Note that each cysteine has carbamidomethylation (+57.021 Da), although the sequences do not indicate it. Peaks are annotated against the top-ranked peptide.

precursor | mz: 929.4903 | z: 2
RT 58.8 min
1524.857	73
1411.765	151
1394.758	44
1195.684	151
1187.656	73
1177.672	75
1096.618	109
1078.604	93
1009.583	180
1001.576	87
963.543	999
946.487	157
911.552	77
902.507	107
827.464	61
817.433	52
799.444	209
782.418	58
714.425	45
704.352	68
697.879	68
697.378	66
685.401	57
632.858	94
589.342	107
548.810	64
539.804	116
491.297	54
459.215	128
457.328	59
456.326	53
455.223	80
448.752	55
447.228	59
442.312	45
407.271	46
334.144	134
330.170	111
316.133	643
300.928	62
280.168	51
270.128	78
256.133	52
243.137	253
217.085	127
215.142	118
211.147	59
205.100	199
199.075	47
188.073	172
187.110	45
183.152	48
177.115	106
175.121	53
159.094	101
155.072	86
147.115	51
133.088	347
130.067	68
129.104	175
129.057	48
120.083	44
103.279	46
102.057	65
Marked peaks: 205.10 = y1 +W, 334.14 = y2 +E, 447.23 = y3 +I, 442.31 = b4, 685.40 = b6 +NE, 799.44 = b7 +N, 448.75 = b8^2 +P, 1009.58 = b9 +L, 1096.62 = b10 +S, 548.81 = b10^2, 1195.68 = b11 +V, 1411.77 = b13 +SE, 1524.86 = b14 +I, 316.13 = y2-H2O, 211.15 = b2-NH3, 782.42 = b7-NH3, 1078.60 = b10-H2O, 539.80 = b10-H2O^2, 1177.67 = b11-H2O, 589.34 = b11-H2O^2, 632.86 = b12-H2O^2, 697.38 = b13-H2O^2, 697.88 = b13-NH3^2, 330.17 = SEI internal, 459.22 = SEIE internal, 102.06 = imm(E), 159.09 = imm(W)
Ranked matches:
  KVTLNENPLSVSEIEW	90%
PTMs: none
Theoretical neutral mass: 1856.9520 Da
Precursor mass error: +7.6 ppm
Matched intensity: 44%
Bond coverage: 10 of 15
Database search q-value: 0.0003
Organism: Carnobacterium maltaromaticum
Precursor neutral mass: 1856.966 Da
Order taken from the database: K1-L4, N5-E6, S12-E13

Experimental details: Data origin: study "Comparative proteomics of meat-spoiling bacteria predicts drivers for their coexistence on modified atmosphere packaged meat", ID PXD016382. Proteins were digested with trypsin. Peptides were fragmented with HCD and the spectra were recorded on Q Exactive HF-X.